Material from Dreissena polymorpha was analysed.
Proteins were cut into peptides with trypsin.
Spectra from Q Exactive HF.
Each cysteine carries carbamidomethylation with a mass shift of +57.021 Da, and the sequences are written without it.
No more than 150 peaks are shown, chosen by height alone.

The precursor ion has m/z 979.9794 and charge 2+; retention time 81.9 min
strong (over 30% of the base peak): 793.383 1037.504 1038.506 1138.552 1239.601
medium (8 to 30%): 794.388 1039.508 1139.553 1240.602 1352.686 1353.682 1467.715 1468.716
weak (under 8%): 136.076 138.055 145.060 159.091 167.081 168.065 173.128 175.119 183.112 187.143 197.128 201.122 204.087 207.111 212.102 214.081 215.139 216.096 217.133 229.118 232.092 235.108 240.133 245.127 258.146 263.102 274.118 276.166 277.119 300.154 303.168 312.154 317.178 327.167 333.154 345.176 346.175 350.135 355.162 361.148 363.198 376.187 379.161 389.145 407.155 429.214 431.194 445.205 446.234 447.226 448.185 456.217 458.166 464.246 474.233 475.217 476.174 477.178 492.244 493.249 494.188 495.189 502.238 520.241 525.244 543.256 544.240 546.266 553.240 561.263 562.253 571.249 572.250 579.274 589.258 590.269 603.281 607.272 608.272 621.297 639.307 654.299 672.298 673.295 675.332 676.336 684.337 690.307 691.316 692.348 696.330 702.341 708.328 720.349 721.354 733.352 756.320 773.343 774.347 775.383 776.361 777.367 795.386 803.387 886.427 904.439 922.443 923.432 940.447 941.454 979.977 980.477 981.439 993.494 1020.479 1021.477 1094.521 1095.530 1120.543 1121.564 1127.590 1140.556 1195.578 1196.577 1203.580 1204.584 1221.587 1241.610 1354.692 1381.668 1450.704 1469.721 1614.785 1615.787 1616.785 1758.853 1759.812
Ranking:
1. LSGSFDLTTPFPGFESTR: 99%
Mods: none | Calculated monoisotopic mass: 1957.9422 Da | Share of listed intensity explained: 81% | Backbone bonds with an ion: 17 of 17 | Protein: VWFD domain-containing protein (DPMN_085264, A0A9D3YFR2)
Peaks accounted for: 145.060 is int(SG), 173.128 is a2, 175.119 is y1, 183.112 is b2-H2O, 187.143 is int(LT-CO), 197.128 is int(LT-H2O), 201.122 is b2, 207.111 is int(SF-CO), 214.081 is int(SGS-H2O), 215.139 is int(LT), 217.133 is int(PF-CO), 229.118 is int(DL), 232.092 is int(SGS), 235.108 is int(SF), 240.133 is b3-H2O, 245.127 is int(PF), 258.146 is b3, 263.102 is int(FD), 276.166 is y2, 277.119 is int(FE), 300.154 is int(TTP), 327.167 is b4-H2O, 345.176 is b4, 346.175 is y3-NH3, 350.135 is int(SFD), 363.198 is y3, 376.187 is int(FDL), 379.161 is int(SGSF), 407.155 is int(GSFD), 431.194 is int(PGFE), 447.226 is int(TTPF), 464.246 is a5, 474.233 is b5-H2O, 475.217 is y4-NH3, 492.244 is b5, 493.249 is b5 iso1, 546.266 is int(PFPGF), 561.263 is y10-NH3²⁺, 579.274 is a6, 589.258 is b6-H2O, 607.272 is b6, 608.272 is b6 iso1, 621.297 is y5-H2O, 639.307 is y5, 696.330 is y6, 702.341 is b7-H2O, 720.349 is b7, 776.361 is y7-NH3, 777.367 is y7-NH3 iso1, 793.383 is y7, 794.388 is y7 iso1, 795.386 is y7 iso2, 803.387 is b8-H2O, 904.439 is b9-H2O, 922.443 is b9, 923.432 is y17²⁺, 940.447 is y8, 941.454 is y8 iso1, 979.977 is prec²⁺, 1020.479 is y9-NH3, 1021.477 is y9-NH3 iso1, 1037.504 is y9, 1038.506 is y9 iso1, 1039.508 is y9 iso2, 1120.543 is y10-H2O, 1138.552 is y10, 1139.553 is y10 iso1, 1140.556 is y10 iso2, 1221.587 is y11-H2O, 1239.601 is y11, 1240.602 is y11 iso1, 1241.610 is y11 iso2, 1352.686 is y12, 1353.682 is y12 iso1, 1354.692 is y12 iso2, 1467.715 is b14, 1468.716 is b14 iso1, 1469.721 is b14 iso2, 1614.785 is y14, 1615.787 is y14 iso1, 1616.785 is y14 iso2